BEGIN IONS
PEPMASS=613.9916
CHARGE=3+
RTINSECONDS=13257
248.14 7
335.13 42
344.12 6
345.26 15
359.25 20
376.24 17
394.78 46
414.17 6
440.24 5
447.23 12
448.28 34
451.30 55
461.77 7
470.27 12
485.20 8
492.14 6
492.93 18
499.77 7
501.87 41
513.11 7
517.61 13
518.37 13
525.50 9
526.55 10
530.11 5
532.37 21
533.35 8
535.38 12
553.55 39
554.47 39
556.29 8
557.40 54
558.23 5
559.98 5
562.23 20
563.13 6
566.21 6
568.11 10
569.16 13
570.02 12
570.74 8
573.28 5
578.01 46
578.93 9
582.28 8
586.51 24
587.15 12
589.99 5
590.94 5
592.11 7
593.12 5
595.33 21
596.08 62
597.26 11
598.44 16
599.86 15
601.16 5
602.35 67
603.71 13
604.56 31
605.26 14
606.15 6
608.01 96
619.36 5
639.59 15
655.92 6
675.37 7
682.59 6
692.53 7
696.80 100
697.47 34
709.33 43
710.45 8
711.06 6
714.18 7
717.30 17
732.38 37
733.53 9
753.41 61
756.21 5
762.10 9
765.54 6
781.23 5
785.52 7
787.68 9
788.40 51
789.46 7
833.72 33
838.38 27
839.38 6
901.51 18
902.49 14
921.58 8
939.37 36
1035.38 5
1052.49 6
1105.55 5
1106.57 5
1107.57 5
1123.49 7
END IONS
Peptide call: [TMT6plex]-NM[Oxidation]IIALTENFLC[Carbamidomethyl]R
Probability: 0.99
Also possible: none
Modified residues: a TMT 6/10/11-plex tag on the N-terminus, oxidation on M2 and carbamidomethylation on C12
Matched intensity: 46%
Bond coverage: 11 of 12
Protein match: UDP-glucuronosyltransferase 1A1 (Ugt1a1, Q64550)
Protein positions: 214-226
Species: Rattus norvegicus
Measured neutral mass: 1838.953 Da
Stretches of unproven order: none
Annotated peaks: [(335.13, "y2"), (344.12, "b1"), (448.28, "y3"), (451.30, "b6^2"), (470.27, "y7^2"), (492.93, "b7-18^2"), (501.87, "b7^2"), (557.40, "b8-18^2"), (562.23, "y9^2"), (595.33, "y4"), (608.01, "precursor-18^3"), (675.37, "y11^2"), (696.80, "b10^2"), (709.33, "y5"), (710.45, "y5 13C"), (717.30, "b4"), (753.41, "b11^2"), (788.40, "b5"), (789.46, "b5 13C"), (833.72, "b12^2"), (838.38, "y6"), (839.38, "y6 13C"), (901.51, "b6"), (939.37, "y7"), (1052.49, "y8"), (1105.55, "y9-18"), (1123.49, "y9")]

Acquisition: Sample organism: Rattus norvegicus. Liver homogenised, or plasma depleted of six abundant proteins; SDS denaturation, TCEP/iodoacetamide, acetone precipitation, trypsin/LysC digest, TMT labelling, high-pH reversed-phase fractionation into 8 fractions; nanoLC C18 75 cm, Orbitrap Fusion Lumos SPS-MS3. The proteins had been digested by trypsin. Fragmentation by CID; spectra measured on Orbitrap Fusion Lumos. Fragment masses are of low resolution, good to about 0.5 m/z.